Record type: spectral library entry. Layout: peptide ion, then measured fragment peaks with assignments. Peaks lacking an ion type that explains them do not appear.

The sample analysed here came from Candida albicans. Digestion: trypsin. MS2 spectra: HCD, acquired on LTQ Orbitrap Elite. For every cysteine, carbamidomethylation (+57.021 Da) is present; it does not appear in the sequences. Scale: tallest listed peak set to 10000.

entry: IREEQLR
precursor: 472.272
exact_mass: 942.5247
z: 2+
mz: [101.07, 112.09, 158.09, 175.12, 253.17, 270.19, 271.18, 273.16, 288.21, 371.25, 382.21, 385.22, 399.24, 407.22, 415.73, 416.27, 463.76, 500.29, 528.28, 545.31, 628.35, 656.34, 674.35, 741.43, 769.43, 813.42]
intensity: [1145, 1806, 3195, 10000, 5826, 2019, 1020, 620, 1228, 691, 550, 1599, 803, 1648, 1762, 1773, 2413, 1057, 2788, 3071, 1500, 5320, 7027, 3257, 1842, 3873]
annotation: ["immonium Q", "immonium R-NH3", "y1-NH3", "y1", "b2-NH3", "b2", "y2-NH3", "y4^2", "y2", "a3", "b3-NH3", "b6^2", "b3", "y6-NH3^2", "y6^2", "y3", "prec-NH3^2", "a4", "b4", "y4", "a5", "b5", "y5", "a6", "b6", "y6-NH3"]
Confidence: 99%

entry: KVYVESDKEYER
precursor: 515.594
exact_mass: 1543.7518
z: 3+
mz: [101.11, 102.06, 136.08, 158.09, 175.12, 200.18, 210.16, 211.14, 304.16, 362.69, 463.72, 467.23, 509.92, 519.23, 528.24, 577.77, 596.27, 650.30, 659.31, 708.84, 724.37, 839.39, 926.43, 1038.44, 1055.47, 1154.54]
intensity: [873, 1388, 10000, 1082, 6231, 709, 625, 714, 794, 795, 801, 3636, 1019, 1707, 1458, 2294, 3900, 697, 3394, 1251, 2369, 1065, 3795, 629, 4629, 1963]
annotation: ["a1", "immonium E", "immonium Y", "y1-NH3", "y1", "a2", "b2-H2O", "b2-NH3", "y2", "y5^2", "y7^2", "y3", "prec-NH3^3", "y8-H2O^2", "y8^2", "y9^2", "y4", "y10-H2O^2", "y10^2", "y11^2", "y5", "y6", "y7", "y8-NH3", "y8", "y9"]
Confidence: 99%